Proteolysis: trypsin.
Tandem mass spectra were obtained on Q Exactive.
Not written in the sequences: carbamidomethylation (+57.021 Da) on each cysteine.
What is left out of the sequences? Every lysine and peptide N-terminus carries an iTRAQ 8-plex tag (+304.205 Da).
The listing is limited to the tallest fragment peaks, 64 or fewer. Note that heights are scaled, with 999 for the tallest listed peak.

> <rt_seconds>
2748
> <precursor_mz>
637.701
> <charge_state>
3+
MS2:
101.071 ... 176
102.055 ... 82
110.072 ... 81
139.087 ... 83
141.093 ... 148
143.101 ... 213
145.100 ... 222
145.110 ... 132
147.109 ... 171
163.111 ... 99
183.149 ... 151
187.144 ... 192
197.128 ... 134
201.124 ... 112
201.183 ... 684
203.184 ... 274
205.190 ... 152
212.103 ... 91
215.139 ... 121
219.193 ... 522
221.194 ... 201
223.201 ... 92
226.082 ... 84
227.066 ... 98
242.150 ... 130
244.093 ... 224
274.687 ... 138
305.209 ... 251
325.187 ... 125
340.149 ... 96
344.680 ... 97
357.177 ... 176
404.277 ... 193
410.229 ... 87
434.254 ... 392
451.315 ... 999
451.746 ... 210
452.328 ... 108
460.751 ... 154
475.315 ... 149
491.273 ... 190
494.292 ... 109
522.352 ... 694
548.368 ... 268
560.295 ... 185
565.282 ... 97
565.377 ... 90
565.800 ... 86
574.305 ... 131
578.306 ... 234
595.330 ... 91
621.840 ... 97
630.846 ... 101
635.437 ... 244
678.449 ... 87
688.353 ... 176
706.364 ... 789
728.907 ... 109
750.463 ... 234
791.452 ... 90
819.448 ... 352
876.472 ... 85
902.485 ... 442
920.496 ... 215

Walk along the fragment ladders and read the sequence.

In neutral form, the 3+ precursor at m/z 637.701 has a mass of 1910.081 Da.

y series from the C-terminal end, starting value H2O + H+ (19.018):
y1 451.315: +432.297 = K(+304.21)
y2 522.352: +71.037 = A
y3 635.437: +113.085 = L/I
y4 750.463: +115.026 = D
Beyond the last y ion, up to the whole peptide (MH+): 1160.63 = an unread stretch

In the b series, reading runs from the N-terminus and begins at a proton (1.007):
b1 434.254: +433.247 = E with the terminal +304.21
b2 491.273: +57.019 = G
b3 578.306: +87.033 = S
b4 706.364: +128.058 = Q
b5 819.448: +113.084 = L/I
b6 920.496: +101.048 = T

Given the precursor mass, the b ion at 920.496 and the y ion at 750.463 break bonds that are 241.14 apart: possibly L/I + Q

These singly charged ions give only part of the sequence: EGSQLT{241.14}DLAK. I and L are not distinguished.

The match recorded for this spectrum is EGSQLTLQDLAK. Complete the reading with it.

241.14 Da is LQ, whose residues add up to 241.143.
Calculated mass 1910.093 Da; observed 1910.081 Da.

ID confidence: confident
Fragment matches: 451.315 (y1), 522.352 (y2), 635.437 (y3), 750.463 (y4), 434.254 (b1), 491.273 (b2), 578.306 (b3), 706.364 (b4), 819.448 (b5), 920.496 (b6), 560.295 (b3-H2O), 688.353 (b4-H2O), 902.485 (b6-H2O), 791.452 (a5), 357.177 (LQD internal), 101.071 (immonium Q), 102.055 (immonium E), 305.209 (cleaved tag)